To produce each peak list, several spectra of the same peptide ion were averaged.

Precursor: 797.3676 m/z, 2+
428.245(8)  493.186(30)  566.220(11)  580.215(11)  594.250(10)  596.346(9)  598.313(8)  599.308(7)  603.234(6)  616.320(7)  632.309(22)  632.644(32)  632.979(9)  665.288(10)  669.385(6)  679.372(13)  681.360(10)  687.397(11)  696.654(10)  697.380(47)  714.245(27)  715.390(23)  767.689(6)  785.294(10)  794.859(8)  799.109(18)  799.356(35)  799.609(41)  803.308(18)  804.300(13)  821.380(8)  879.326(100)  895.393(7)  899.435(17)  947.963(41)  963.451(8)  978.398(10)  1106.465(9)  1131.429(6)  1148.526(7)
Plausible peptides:
1. GTGIVTSVPSDSPDDF	good
Intensity explained: 38%
Peak labels: 879.326: y8; 697.380: b8-H2O; 493.186: y4; 715.390: b8; 687.397: a8; 580.215: y5; 978.398: y9; 598.313: b7-H2O; 428.245: b5; 616.320: b7; 599.308: b7-H2O M+1

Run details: The biological source of the sample is Zea mays. MS2 fragmentation method: CID.